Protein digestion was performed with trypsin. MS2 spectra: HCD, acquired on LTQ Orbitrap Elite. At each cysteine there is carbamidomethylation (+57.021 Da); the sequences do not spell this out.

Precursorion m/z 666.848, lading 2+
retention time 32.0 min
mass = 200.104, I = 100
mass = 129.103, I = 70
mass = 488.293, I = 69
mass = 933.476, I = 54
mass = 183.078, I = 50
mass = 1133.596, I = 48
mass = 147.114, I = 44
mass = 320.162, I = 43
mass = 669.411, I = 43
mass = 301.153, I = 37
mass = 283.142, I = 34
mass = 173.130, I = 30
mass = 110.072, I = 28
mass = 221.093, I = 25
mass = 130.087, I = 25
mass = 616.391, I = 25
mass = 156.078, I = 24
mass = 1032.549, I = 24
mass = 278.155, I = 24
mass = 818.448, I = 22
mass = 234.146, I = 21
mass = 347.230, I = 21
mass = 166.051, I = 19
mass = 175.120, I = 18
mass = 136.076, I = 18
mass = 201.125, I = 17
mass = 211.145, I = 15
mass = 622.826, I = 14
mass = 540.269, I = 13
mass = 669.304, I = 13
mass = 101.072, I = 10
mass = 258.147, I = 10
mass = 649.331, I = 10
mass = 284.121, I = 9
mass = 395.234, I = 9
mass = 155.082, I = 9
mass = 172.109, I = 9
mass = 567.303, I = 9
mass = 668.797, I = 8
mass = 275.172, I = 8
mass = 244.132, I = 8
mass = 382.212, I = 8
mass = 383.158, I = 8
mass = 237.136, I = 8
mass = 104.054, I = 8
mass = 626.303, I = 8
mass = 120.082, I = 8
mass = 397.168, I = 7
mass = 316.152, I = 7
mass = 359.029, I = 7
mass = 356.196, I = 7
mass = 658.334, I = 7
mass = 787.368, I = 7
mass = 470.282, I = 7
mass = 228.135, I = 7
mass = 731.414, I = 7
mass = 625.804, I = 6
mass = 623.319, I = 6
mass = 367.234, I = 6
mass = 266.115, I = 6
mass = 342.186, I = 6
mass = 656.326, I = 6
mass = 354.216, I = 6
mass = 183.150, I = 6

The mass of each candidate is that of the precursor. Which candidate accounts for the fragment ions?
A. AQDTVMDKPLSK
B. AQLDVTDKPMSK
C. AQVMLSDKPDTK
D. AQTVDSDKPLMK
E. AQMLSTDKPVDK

Selected: D, AQTVDSDKPLMK.

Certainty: very high
Matched peaks: [(200.104, "b2"), (129.103, "y1-H2O"), (488.293, "y4"), (933.476, "y8"), (183.078, "b2-NH3"), (1133.596, "y10"), (147.114, "y1"), (301.153, "b3"), (283.142, "b3-H2O"), (173.130, "int. TV-CO"), (130.087, "y1-NH3"), (616.391, "y5"), (1032.549, "y9"), (278.155, "y2"), (818.448, "y7"), (201.125, "int. TV"), (211.145, "int. PL"), (101.072, "imm(Q)"), (172.109, "a2"), (567.303, "y10++"), (244.132, "int. DK"), (382.212, "b4-H2O"), (104.054, "imm(M)"), (316.152, "int. TVD"), (658.334, "parent-NH3++"), (470.282, "y4-H2O"), (731.414, "y6"), (342.186, "int. PLM"), (183.150, "int. PL-CO")]